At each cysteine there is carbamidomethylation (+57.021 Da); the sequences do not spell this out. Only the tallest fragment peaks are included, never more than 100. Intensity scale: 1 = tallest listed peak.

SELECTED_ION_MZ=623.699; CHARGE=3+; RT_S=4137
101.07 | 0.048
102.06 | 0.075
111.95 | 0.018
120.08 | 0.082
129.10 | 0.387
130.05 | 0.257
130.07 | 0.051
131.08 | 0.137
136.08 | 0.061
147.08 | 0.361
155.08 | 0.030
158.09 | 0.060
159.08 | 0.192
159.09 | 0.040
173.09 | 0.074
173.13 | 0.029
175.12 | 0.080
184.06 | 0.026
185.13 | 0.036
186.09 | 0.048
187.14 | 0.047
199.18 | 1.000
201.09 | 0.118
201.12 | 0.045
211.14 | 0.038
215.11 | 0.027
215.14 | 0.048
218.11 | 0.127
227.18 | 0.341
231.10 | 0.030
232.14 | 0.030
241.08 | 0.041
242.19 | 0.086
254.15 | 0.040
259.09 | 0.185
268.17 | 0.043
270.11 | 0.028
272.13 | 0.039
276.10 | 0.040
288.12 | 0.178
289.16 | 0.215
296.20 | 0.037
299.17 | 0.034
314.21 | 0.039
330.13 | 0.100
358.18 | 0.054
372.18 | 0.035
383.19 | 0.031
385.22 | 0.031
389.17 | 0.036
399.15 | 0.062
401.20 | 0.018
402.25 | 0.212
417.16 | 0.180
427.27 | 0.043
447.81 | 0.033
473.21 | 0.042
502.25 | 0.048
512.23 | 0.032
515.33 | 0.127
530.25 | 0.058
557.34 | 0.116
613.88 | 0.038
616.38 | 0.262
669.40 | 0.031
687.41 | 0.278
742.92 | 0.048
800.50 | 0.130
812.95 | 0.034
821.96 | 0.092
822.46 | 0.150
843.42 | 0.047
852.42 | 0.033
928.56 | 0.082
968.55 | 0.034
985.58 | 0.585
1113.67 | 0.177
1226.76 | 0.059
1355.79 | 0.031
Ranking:
1. LLSAEELKGQIATLLGGR, probability 0.99
Theoretical neutral mass: 1868.0731 Da
Backbone bonds with an ion: 16 of 17
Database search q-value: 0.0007
Precursor neutral mass: 1868.075 Da
Residues the ladder does not order: none
Annotated peaks:
101.07: immonium Q
102.06: immonium E
131.08: internal-SA-CO
155.08: internal-AT-H2O
158.09: y1-NH3
159.08: internal-SA
173.09: internal-AT
173.13: internal-LS-CO
175.12: y1
185.13: internal-IA
186.09: internal-GQ
187.14: internal-TL-CO
199.18: a2
201.09: internal-AE
201.12: internal-LS
215.11: y2-NH3
215.14: internal-TL
227.18: b2
231.10: internal-EE-CO
232.14: y2
241.08: internal-EE-H2O
242.19: internal-LK
259.09: internal-EE
270.11: internal-SAE-H2O
272.13: y3-NH3
288.12: internal-SAE
289.16: y3
296.20: b3-H2O
299.17: internal-GQI
314.21: b3
330.13: internal-AEE
372.18: internal-EEL
385.22: y4-NH3
401.20: internal-LSAE
402.25: y4
417.16: internal-SAEE
427.27: internal-LKGQ
515.33: y5
557.34: y11²⁺
613.88: y12²⁺
616.38: y6
669.40: y7-H2O
687.41: y7
742.92: y14²⁺
800.50: y8
812.95: y16-H2O²⁺
821.96: y16²⁺
822.46: y16²⁺ M+1
928.56: y9
968.55: y10-NH3
985.58: y10
1113.67: y11
1226.76: y12
1355.79: y13

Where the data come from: Sampled organism(s): Synechococcus elongatus PCC 7942 = FACHB-805. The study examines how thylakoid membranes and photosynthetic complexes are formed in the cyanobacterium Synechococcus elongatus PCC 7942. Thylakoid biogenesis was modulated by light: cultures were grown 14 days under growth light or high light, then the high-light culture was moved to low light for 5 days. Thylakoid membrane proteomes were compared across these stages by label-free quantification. Cleaved with trypsin. Spectrometer: Q Exactive.